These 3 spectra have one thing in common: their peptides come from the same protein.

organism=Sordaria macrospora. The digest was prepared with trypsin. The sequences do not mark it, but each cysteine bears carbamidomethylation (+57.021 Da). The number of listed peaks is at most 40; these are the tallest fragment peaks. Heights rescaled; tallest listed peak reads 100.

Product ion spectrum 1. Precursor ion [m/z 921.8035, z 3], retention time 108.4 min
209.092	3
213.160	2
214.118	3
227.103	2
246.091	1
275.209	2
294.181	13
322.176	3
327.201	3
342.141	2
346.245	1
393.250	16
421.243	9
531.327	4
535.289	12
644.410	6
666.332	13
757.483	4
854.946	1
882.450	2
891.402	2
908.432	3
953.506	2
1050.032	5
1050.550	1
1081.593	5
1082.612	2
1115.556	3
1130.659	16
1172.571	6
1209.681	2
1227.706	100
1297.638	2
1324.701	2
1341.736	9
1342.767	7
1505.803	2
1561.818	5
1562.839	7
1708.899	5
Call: (pyro)-QPIVNMGQGFFGYNPPEFILNAAKK
Reliability: confident, 99%
Lower-ranked matches: n/a
Marked peaks:
m/z 275.209: y2
m/z 346.245: y3
m/z 531.327: y5
m/z 644.410: y6
m/z 757.483: y7
m/z 1130.659: y10
m/z 1227.706: y11
m/z 1341.736: y12
m/z 1561.818: y14
m/z 1708.899: y15
m/z 854.946: y15^2+
m/z 209.092: b2
m/z 322.176: b3
m/z 421.243: b4
m/z 535.289: b5
m/z 666.332: b6
m/z 908.432: b9
m/z 1209.681: y11-H2O
m/z 1324.701: y12-NH3
m/z 891.402: b9-NH3
m/z 294.181: a3
m/z 393.250: a4
m/z 213.160: internal IV
m/z 214.118: internal VN
m/z 227.103: internal PE
m/z 246.091: internal NM
m/z 327.201: internal IVN

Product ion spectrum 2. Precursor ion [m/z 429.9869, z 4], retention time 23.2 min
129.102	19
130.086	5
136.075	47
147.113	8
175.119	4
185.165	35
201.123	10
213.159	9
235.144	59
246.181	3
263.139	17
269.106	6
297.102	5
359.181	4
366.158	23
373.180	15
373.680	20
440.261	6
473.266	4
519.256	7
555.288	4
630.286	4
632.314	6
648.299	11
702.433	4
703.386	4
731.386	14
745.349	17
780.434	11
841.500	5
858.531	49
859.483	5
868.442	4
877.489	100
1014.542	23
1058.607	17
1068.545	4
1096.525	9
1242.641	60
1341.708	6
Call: IVYVPMHPPKDGHVK
Reliability: confident, 99%
Lower-ranked matches: n/a
Marked peaks:
m/z 147.113: y1
m/z 246.181: y2
m/z 440.261: y4
m/z 555.288: y5
m/z 780.434: y7
m/z 877.489: y8
m/z 1014.542: y9
m/z 1242.641: y11
m/z 1341.708: y12
m/z 213.159: b2
m/z 703.386: b6
m/z 129.102: y1-H2O
m/z 130.086: y1-NH3
m/z 859.483: y8-H2O
m/z 185.165: a2
m/z 235.144: internal VY-CO
m/z 263.139: internal VY
m/z 269.106: internal MH
m/z 366.158: internal PMH
m/z 632.314: internal PPKDGH
m/z 136.075: imm Y

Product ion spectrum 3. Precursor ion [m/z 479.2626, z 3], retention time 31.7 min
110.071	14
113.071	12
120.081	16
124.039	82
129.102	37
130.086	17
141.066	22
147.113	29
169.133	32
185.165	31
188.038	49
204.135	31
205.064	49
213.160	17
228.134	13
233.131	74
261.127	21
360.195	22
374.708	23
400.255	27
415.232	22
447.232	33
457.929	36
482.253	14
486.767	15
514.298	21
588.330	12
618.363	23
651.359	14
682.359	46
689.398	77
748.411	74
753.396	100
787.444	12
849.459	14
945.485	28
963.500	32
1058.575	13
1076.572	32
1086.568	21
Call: M(ox)LVINTPHNPVGK
Reliability: confident, 99%
Lower-ranked matches: n/a
Marked peaks:
m/z 147.113: y1
m/z 204.135: y2
m/z 400.255: y4
m/z 514.298: y5
m/z 651.359: y6
m/z 748.411: y7
m/z 374.708: y7^2+
m/z 849.459: y8
m/z 963.500: y9
m/z 482.253: y9^2+
m/z 588.330: y11^2+
m/z 261.127: b2
m/z 360.195: b3
m/z 129.102: y1-H2O
m/z 130.086: y1-NH3
m/z 945.485: y9-H2O
m/z 1058.575: y10-H2O
m/z 233.131: a2
m/z 457.929: p-CH4SO^3+
m/z 185.165: internal LV-CO
m/z 213.160: internal LV
m/z 228.134: internal IN
m/z 110.071: imm H

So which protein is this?
Aminotransferase class I/classII large domain-containing protein (SMACR_04085, A0A8S8ZGY7).

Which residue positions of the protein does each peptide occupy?
QPIVNMGQGFFGYNPPEFILNAAKK (75-99), IVYVPMHPPKDGHVK (185-199), MLVINTPHNPVGK (223-235).

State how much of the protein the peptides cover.
The sequence coverage is 53 of 466 residues, equal to 11%.